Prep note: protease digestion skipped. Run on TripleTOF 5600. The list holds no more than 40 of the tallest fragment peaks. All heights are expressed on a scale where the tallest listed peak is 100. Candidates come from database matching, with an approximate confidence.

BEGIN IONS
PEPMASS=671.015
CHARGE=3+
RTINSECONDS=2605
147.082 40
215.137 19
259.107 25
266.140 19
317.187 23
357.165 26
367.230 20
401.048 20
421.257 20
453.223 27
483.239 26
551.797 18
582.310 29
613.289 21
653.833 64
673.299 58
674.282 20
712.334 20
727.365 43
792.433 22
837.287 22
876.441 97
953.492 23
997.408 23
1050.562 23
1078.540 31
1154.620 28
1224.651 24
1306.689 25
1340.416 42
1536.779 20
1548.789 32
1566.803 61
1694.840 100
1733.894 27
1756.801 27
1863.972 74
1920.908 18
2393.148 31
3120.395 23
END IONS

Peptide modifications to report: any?
None.

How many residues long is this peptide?
Number of residues: 17.

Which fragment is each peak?
147.082 y1
317.187 y3
483.239 b8²⁺
653.833 b11²⁺
727.365 b12²⁺
876.441 b15²⁺
1078.540 b9
1306.689 b11
1548.789 b13-H2O
1566.803 b13
1694.840 b14
1733.894 b15-H2O

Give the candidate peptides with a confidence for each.
* KPEEWHTGLLDFLQGLQ (confidence 99%)

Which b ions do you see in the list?
b8, b9, b11, b12, b13, b14 and b15.

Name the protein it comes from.
Putative protein-lysine deacylase ABHD14B (ABHD14B, Q96IU4), residues 194 to 210.

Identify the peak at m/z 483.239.
Ion: b8²⁺. m/z: 483.239. Corresponds to the first 8 residues (KPEEWHTG), charge 2+.